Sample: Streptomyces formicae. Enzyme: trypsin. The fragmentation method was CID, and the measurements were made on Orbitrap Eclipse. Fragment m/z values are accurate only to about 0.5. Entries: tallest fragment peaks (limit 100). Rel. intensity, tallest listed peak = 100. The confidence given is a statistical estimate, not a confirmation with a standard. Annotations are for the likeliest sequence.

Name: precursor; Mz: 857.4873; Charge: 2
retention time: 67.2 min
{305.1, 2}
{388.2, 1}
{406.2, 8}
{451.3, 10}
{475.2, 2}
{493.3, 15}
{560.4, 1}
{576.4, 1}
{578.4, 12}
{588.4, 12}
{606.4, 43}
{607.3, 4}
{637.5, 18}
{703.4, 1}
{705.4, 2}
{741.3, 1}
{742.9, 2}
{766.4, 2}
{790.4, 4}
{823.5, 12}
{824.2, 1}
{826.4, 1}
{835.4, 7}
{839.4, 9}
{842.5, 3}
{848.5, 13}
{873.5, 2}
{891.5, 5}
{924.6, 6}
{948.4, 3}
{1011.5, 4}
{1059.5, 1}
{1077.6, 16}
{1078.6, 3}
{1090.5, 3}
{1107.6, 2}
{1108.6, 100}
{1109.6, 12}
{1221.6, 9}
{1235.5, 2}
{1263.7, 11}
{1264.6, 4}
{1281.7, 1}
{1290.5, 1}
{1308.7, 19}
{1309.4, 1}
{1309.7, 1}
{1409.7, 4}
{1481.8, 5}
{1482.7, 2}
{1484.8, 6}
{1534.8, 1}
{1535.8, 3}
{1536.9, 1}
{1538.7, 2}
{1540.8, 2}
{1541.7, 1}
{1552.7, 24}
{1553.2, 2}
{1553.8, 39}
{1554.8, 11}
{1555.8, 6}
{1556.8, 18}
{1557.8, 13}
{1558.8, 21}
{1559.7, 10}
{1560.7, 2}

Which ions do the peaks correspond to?
b1: 406.2
y1: 451.3
b2-H2O: 475.2
b2: 493.3
a3: 578.4
b3-H2O: 588.4
b3: 606.4
b3 13C: 607.3
y2: 637.5
b4: 703.4
y3: 766.4
b5: 790.4
y4: 823.5
parent-H2O 2+: 848.5
b6-H2O: 873.5
b6: 891.5
y5: 924.6
b7: 948.4
y6: 1011.5
b8: 1077.6
b8 13C: 1078.6
y7-H2O: 1090.5
y7: 1108.6
y7 13C: 1109.6
y8: 1221.6
b9: 1263.7
b9 13C: 1264.6
y9: 1308.7

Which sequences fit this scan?
(+304.21)-TSLPSTGEWK(+304.21) - 99%